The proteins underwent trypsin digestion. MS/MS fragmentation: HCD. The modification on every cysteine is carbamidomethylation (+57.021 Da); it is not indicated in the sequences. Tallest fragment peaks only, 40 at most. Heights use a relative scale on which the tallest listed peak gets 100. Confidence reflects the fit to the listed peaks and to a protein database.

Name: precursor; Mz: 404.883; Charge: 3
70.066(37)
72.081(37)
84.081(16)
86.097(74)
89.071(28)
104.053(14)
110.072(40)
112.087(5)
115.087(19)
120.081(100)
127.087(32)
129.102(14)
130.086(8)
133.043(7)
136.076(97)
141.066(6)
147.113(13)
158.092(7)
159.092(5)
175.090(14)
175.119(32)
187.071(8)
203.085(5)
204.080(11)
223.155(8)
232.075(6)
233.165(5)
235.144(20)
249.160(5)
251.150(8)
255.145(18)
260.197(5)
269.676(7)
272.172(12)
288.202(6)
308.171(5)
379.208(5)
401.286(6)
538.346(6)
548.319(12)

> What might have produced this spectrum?
ACAMAGLHILR
ID confidence: very high, 99%

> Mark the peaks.
imm. L/I	86.10
imm. M	104.05
imm. H	110.07
imm. R-NH3	112.09
imm. C(cam)	133.04
y1-NH3	158.09
y1	175.12
a2	204.08
b2	232.08
y4(2+)	269.68
y2	288.20
internal GLH	308.17
internal AGLH	379.21
y3	401.29
y4	538.35

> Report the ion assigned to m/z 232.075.
The peak at m/z 232.075 is the ion b2, which here means the first 2 residues (AC), charge 1+.